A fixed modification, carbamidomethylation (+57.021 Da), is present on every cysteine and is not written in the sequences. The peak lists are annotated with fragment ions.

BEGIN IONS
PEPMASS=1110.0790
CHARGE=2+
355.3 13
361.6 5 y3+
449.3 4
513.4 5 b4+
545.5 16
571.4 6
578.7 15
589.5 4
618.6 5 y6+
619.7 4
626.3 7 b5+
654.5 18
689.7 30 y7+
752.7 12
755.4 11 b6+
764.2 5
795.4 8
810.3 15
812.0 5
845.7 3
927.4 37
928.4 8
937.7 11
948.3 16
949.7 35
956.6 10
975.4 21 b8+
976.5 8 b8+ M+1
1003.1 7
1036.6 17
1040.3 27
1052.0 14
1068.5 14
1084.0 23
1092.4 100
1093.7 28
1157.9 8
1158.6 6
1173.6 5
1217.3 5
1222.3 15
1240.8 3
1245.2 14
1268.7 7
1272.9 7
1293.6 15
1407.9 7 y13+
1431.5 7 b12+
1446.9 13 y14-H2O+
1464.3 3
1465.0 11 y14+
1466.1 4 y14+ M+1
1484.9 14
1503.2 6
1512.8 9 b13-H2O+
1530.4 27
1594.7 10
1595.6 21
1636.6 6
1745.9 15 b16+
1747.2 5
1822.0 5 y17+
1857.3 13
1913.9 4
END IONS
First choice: [Delta:H(2)C(2)]-ELEDLEGYQNTIVAGSLITK, probable
PTMs: an acetaldehyde adduct on the N-terminus
Error: +3.0 ppm
Matched intensity: 20%
Measured neutral mass: 2218.143 Da

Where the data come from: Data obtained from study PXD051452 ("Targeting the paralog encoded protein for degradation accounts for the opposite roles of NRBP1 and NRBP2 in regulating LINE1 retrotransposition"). Taxonomy: Homo sapiens. Experimental condition: strain: MCF-7; material: cells; extract: immunoprecipitate, in-gel trypsin digest. The proteins had been digested by trypsin. MS2 resolution: low (0.5 m/z tolerance).